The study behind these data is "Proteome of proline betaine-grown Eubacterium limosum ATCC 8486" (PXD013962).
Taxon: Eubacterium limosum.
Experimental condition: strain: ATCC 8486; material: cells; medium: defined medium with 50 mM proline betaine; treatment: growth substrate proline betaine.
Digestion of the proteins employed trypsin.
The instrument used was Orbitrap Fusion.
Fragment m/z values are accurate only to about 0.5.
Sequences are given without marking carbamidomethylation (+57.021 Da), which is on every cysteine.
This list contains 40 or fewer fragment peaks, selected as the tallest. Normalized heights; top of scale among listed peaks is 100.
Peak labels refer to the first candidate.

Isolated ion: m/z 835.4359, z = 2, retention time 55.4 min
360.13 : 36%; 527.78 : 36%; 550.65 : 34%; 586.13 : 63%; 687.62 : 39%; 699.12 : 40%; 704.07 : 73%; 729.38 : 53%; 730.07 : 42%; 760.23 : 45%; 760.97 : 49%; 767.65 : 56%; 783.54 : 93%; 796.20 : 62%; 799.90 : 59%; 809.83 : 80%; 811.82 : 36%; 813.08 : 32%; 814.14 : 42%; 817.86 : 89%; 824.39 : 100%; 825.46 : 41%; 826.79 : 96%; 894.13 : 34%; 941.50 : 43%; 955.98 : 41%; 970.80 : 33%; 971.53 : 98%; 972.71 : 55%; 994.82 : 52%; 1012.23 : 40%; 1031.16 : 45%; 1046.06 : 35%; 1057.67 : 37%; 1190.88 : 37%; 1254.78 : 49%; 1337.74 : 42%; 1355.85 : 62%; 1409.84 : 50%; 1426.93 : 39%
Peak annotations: [(729.38, "y7"), (971.53, "y9"), (586.13, "b5"), (941.50, "b8"), (1254.78, "b11"), (1355.85, "b12"), (826.79, "prec-H2O^2"), (972.71, "y9 13C")]
Best hit: IDEDLLNQALETAPK - 99%
Molecular formula: C72H120N18O27 | Share of listed intensity explained: 25% | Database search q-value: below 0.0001 | Order not shown by the fragments: I1-L5, N7-Q8, A9-E11, A13-K15